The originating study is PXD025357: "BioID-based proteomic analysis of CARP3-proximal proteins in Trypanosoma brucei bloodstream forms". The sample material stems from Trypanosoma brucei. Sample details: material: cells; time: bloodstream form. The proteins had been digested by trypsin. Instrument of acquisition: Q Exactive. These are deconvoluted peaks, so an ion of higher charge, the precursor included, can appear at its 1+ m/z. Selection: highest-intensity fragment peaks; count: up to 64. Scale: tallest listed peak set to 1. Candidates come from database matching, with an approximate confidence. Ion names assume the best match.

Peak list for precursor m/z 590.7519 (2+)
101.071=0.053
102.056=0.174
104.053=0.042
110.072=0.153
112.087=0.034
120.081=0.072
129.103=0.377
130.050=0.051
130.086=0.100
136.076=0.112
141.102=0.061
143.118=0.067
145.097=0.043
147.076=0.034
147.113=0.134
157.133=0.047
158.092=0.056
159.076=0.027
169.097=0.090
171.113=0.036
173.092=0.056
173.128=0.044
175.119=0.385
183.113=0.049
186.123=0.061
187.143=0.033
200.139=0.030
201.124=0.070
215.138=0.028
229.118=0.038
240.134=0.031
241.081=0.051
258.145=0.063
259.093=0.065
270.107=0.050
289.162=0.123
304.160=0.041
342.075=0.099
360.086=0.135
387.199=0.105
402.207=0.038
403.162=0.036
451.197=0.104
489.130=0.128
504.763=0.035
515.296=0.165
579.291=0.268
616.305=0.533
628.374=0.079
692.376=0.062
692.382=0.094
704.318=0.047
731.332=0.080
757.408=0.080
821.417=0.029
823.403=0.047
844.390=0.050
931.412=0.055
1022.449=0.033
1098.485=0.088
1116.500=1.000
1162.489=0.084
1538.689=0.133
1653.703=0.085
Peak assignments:
mz,ion
102.06,imm. E
104.05,imm. M
112.09,imm. R-NH3
158.09,y(1)-NH3
175.12,y(1)
304.16,y(2)
342.08,b(3)-H2O
360.09,b(3)
387.20,y(3)-CH4SO
402.21,y(6)-H2O²⁺
451.20,y(3)
489.13,b(4)
515.30,y(4)-CH4SO
579.29,y(4)
628.37,y(5)-CH4SO
692.38,y(5)
821.42,y(6)
Suggested sequence: C(+39.99)SEELKM(+15.99)ER
Certainty: 70%